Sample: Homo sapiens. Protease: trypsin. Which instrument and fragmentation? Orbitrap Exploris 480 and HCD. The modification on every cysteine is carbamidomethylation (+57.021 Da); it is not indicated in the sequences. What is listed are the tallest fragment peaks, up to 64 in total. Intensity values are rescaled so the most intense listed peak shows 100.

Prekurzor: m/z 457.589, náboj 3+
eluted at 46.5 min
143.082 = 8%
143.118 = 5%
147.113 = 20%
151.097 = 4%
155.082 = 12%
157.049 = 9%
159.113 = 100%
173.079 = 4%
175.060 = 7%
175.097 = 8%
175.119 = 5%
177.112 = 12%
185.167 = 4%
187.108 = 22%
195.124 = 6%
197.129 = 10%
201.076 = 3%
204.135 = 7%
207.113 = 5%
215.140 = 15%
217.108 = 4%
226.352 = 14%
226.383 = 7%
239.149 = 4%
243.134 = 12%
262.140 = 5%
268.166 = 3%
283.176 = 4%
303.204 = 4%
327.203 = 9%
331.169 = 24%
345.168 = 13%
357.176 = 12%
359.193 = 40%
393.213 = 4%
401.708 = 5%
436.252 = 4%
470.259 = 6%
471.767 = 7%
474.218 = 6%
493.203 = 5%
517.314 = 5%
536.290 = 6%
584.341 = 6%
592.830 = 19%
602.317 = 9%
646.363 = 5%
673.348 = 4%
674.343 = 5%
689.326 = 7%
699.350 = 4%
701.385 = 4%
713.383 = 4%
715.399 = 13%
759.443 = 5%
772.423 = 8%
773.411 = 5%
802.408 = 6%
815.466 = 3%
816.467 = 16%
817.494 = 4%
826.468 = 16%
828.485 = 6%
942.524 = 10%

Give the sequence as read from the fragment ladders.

The precursor is at m/z 457.589, its charge is 3+, and its neutral mass is 1369.745 Da.

Here is the y series, read from the C-terminus and starting from water plus a proton (19.018):
y1 147.113: +128.095 = K
y2 262.140: +115.027 = D
y3 359.193: +97.053 = P
y4 474.218: +115.025 = D
y5 602.317: +128.099 = K
y6 715.399: +113.082 = L/I
y7 828.485: +113.086 = L/I
y8 942.524: +114.039 = N
Intact peptide (MH+) less the final y ion: 428.23 = an unassigned stretch

From these steps alone: [gap 428.23]NLLKDPDK. Mass does not tell L from I, so L stands for either.

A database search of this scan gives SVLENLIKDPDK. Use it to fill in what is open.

428.23 Da is SVLE, whose residues add up to 428.227.
The whole peptide comes to 1369.745 Da, against 1369.745 measured.

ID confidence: confident
Annotated peaks:
- 147.11: y1+
- 159.11: a2+
- 187.11: b2+
- 215.14: int LE-CO
- 243.13: int LE
- 262.14: y2+
- 357.18: int LEN
- 359.19: y3+
- 470.26: int LENL
- 471.77: y8++
- 474.22: y4+
- 536.29: y9++
- 592.83: y10++
- 602.32: y5+
- 715.40: y6+
- 828.49: y7+
- 942.52: y8+